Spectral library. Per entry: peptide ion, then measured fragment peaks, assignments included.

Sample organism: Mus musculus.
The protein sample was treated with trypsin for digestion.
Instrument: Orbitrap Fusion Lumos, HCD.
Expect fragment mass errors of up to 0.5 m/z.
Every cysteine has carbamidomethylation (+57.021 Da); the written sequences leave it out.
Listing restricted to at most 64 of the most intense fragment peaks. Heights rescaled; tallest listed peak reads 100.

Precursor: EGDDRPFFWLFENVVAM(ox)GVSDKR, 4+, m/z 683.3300
159.1 52 imm(W)
187.1 10 b_2
277.2 9
303.3 22 y_2
386.4 8
391.2 10
440.2 8 y_8 2+
489.8 20 y_9 2+
490.3 35
505.3 8 y_4
539.3 10 y_10 2+
546.3 9
555.2 10 b_5-H2O
561.7 9
562.4 13
566.7 10
567.2 7
575.7 14 b_9 2+
576.3 8
596.3 31 y_11 2+
596.8 17
597.4 7
632.3 11 b_10 2+
652.2 8
660.8 40 y_12 2+
661.5 55 y_6
702.3 14
702.8 10
734.3 100 y_13 2+
734.8 81
735.4 48
758.8 8
790.9 39 y_14 2+
791.4 36
792.1 23
799.3 24 b_7-H2O
800.3 12
808.3 9 y_7
817.3 8 b_7
849.3 13
867.8 7
868.4 10
879.4 25 y_8
880.4 12 y_8 isotope
883.9 10
884.4 16 y_15 2+
884.9 7
946.4 55 b_8-H2O
947.4 31 b_8-H2O isotope
948.4 8
964.4 24 b_8
965.4 16 b_8 isotope
978.4 19 y_9
979.4 10 y_9 isotope
1116.5 7
1132.4 40 b_9-H2O
1133.4 28 b_9-H2O isotope
1134.4 14
1150.4 20 b_9
1151.4 16 b_9 isotope
1245.5 18 b_10-H2O
1246.5 16 b_10-H2O isotope
1263.5 11 b_10
1264.5 8 b_10 isotope
Confidence in the match: almost certain

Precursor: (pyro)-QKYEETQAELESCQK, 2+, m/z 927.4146
147.1 29 y_1
159.1 32
240.2 35 b_2
243.2 66
244.2 14
261.1 48
262.1 14
275.1 20 y_2
279.1 17
293.1 20
351.2 16
385.2 29 b_3-H2O
403.2 41 b_3
405.2 18
425.0 14
435.2 22 y_3
504.2 14 a_4 or y_4-H2O
522.2 87 y_4
523.1 28 y_4 isotope
532.2 40 b_4
533.2 14 b_4 isotope
633.2 13 a_5 or y_5-H2O
643.2 22 b_5-H2O
651.2 41 y_5
652.2 17 y_5 isotope
661.2 27 b_5
662.2 16
744.3 15 b_6-H2O
762.2 19 b_6
764.4 63 y_6
765.2 18 y_6 isotope
872.2 16
875.1 15
890.3 18 b_7
891.3 14
893.3 62 y_7
894.3 26 y_7 isotope
909.4 23
910.3 26
918.3 50
918.8 65 prec-H2O 2+
919.4 48
929.5 16
964.3 100 y_8
965.4 39 y_8 isotope
966.3 16
1074.4 14 y_9-H2O
1075.4 29 y_9-NH3
1076.3 16 y_9-NH3 isotope
1090.4 15 b_9
1092.4 60 y_9
1093.5 20 y_9 isotope
1193.5 71 y_10
1194.5 75
1204.4 13
1234.5 20
1235.4 16
1322.5 49 y_11
1323.6 30 y_11 isotope
1324.5 13
1332.7 21 b_11
1451.6 20 y_12
1452.7 15 y_12 isotope
1614.6 18 y_13
Confidence in the match: almost certain

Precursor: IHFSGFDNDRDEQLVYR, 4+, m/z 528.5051
147.2 18
175.2 21 y_1
201.2 11
219.2 16 y_3 2+
242.7 23
251.2 22 b_2
274.2 9
331.2 17
338.2 53 y_2
339.2 10
387.3 26
398.2 11 b_3
402.7 10 b_7 2+
407.2 15
414.7 52
415.3 26
437.2 78 y_3
438.2 20 y_3 isotope
484.3 100
485.2 10
495.3 11
506.3 16
510.2 10
511.3 18
520.2 13
524.2 9
542.2 25 b_5
543.2 9 b_5 isotope
550.3 42 y_4
551.3 17 y_4 isotope
551.8 9
597.3 17 y_9 2+
635.4 20
638.3 14
645.7 13
654.2 15 y_10 2+
654.7 14
661.3 9
689.3 13 b_6
694.4 36
703.2 14
703.7 11
711.8 19 y_11 2+
712.5 26
717.3 33 b_12 2+
717.9 31
725.7 19
726.3 18
764.3 14
772.7 11
773.4 9
781.3 56 b_13 2+
781.8 45
782.4 22
805.3 9
822.4 16
828.4 15
829.4 20
837.8 10
838.3 13
846.4 10
988.4 15
989.4 31
1102.5 9
Confidence in the match: almost certain